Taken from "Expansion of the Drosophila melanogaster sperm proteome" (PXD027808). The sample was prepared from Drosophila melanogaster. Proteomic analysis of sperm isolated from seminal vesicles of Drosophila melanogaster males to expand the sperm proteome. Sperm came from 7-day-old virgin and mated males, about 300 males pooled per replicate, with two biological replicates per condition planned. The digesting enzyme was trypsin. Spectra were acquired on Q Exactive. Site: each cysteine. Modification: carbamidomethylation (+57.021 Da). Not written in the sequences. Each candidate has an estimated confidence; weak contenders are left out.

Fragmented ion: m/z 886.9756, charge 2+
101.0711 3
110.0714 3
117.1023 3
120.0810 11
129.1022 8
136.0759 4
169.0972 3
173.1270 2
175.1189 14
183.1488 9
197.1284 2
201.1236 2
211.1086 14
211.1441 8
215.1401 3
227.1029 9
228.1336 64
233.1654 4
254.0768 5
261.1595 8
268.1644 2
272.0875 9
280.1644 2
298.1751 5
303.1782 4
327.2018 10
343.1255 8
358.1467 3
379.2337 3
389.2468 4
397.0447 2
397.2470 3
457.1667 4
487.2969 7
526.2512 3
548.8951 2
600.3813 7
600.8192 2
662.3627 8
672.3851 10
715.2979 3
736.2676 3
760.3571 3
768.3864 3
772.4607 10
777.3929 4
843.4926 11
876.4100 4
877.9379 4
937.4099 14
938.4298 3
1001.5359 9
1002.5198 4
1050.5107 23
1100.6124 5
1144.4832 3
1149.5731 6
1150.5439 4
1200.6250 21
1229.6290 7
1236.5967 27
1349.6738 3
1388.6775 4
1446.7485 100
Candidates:
  VQVPLSVLCDCITIR (0.99)
Modified residues: only the fixed ones; Error: +2.4 ppm; Bonds covered: 11 of 14; Neutral mass: 1771.937 Da; Residues the ladder does not order: V1-Q2, C11-I12, T13-I14
Annotation:
  101.0711 immonium Q
  173.1270 internal LS-28
  175.1189 y1
  183.1488 internal PL-28
  197.1284 internal VP
  201.1236 internal LS
  211.1086 b2-17
  211.1441 internal PL
  215.1401 internal IT
  228.1336 b2
  280.1644 internal PLS-18
  298.1751 internal PLS
  327.2018 b3
  389.2468 y3
  662.3627 y5
  760.3571 y6-17
  777.3929 y6
  937.4099 y7
  1050.5107 y8
  1149.5731 y9
  1236.5967 y10
  1349.6738 y11
  1446.7485 y12